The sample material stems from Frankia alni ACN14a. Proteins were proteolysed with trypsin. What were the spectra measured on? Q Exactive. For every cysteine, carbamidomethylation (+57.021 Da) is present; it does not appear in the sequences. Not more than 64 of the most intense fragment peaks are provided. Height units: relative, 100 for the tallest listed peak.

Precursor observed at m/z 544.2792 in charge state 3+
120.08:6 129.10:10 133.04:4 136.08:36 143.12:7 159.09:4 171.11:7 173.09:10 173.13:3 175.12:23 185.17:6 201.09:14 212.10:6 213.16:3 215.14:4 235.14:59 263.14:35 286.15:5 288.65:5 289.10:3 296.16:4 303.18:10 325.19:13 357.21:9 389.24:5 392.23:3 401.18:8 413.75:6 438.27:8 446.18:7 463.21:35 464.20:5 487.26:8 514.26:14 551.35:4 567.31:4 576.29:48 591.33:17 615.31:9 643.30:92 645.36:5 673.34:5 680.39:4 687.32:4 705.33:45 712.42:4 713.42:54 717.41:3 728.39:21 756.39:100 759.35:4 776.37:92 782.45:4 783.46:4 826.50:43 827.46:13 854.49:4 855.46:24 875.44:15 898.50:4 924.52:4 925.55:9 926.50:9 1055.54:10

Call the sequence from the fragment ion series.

Charge 3+ and m/z 544.2792 put the neutral mass of the precursor at 1629.816 Da.

y ladder as read from the C-terminus, with water plus a proton (19.018) as the base:
y1 175.12: +156.10 = R
y2 303.18: +128.06 = Q
y3 463.21: +160.03 = C(+57.02)
y4 576.29: +113.08 = L/I
y5 705.33: +129.04 = E
y6 776.37: +71.04 = A
y7 875.44: +99.07 = V
Spacing between the final y ion and MH+: 755.38 = an unresolved gap

b series, reading in from the N-terminus, initial value a proton (1.007):
b 401.18: +400.17 = an unresolved gap
b 514.26: +113.08 = L/I
b 643.30: +129.04 = E
b 756.39: +113.09 = L/I
b 855.46: +99.07 = V
b 926.50: +71.04 = A
b 1055.54: +129.04 = E

These steps get as far as <400.17>LELVAELCQR, leaving the gaps open. Mass does not tell L from I, so L stands for either.

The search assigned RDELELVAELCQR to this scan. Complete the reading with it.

RDE accounts for the 400.17 gap (calc. 400.171).
Total: 1629.814 Da calculated, 1629.816 Da from the precursor.

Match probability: 99%
Marked peaks:
| m/z | ion |
|---|---|
| 133.04 | imm. C(cam) |
| 143.12 | internal-VA-CO |
| 171.11 | internal-VA |
| 173.09 | internal-AE-CO |
| 175.12 | y1 |
| 185.17 | internal-LV-CO |
| 201.09 | internal-AE |
| 213.16 | internal-LV |
| 286.15 | y2-NH3 |
| 288.65 | y4 2+ |
| 289.10 | internal-CQ |
| 303.18 | y2 |
| 401.18 | b3 |
| 446.18 | y3-NH3 |
| 463.21 | y3 |
| 514.26 | b4 |
| 576.29 | y4 |
| 615.31 | a5 |
| 643.30 | b5 |
| 687.32 | y5-H2O |
| 705.33 | y5 |
| 728.39 | a6 |
| 756.39 | b6 |
| 759.35 | y6-NH3 |
| 776.37 | y6 |
| 827.46 | a7 |
| 855.46 | b7 |
| 875.44 | y7 |
| 898.50 | a8 |
| 926.50 | b8 |
| 1055.54 | b9 |